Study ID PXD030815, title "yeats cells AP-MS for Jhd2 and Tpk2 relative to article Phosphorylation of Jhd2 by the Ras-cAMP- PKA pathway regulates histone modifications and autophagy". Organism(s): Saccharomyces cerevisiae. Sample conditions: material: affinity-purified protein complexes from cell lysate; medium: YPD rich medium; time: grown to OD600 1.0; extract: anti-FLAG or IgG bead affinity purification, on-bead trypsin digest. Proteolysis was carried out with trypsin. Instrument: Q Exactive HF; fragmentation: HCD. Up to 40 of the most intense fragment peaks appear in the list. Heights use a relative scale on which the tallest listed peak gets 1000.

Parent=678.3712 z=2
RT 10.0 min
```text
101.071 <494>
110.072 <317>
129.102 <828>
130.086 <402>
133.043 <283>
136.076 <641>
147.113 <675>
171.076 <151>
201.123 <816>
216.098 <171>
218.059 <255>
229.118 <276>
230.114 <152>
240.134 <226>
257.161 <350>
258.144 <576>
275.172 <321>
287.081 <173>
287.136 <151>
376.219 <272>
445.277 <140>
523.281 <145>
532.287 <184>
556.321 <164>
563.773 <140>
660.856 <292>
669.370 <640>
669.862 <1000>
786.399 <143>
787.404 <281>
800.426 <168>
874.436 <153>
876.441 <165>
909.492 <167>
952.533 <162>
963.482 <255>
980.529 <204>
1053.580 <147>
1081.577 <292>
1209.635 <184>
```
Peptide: QSAIRPAGQATQK, confident, 99%
Modified residues: none
Neutral mass: 1354.728 Da
Order not shown by the fragments: Q1-S2, I4-R5, P6-Q9
Fragment annotation:
```text
101.071 <494> a1
110.072 <317> none
129.102 <828> y1-H2O
130.086 <402> y1-NH3
133.043 <283> none
136.076 <641> none
147.113 <675> y1
171.076 <151> none
201.123 <816> none
216.098 <171> b2
218.059 <255> none
229.118 <276> none
230.114 <152> internal TQ
240.134 <226> none
257.161 <350> y2-H2O
258.144 <576> y2-NH3
275.172 <321> y2
287.081 <173> none
287.136 <151> b3
376.219 <272> y3
445.277 <140> none
523.281 <145> none
532.287 <184> b11-H2O++
556.321 <164> b5
563.773 <140> none
660.856 <292> none
669.370 <640> parent-H2O++
669.862 <1000> parent-NH3++
786.399 <143> none
787.404 <281> none
800.426 <168> y8
874.436 <153> none
876.441 <165> none
909.492 <167> b9
952.533 <162> a10
963.482 <255> none
980.529 <204> b10
1053.580 <147> a11
1081.577 <292> b11
1209.635 <184> b12
```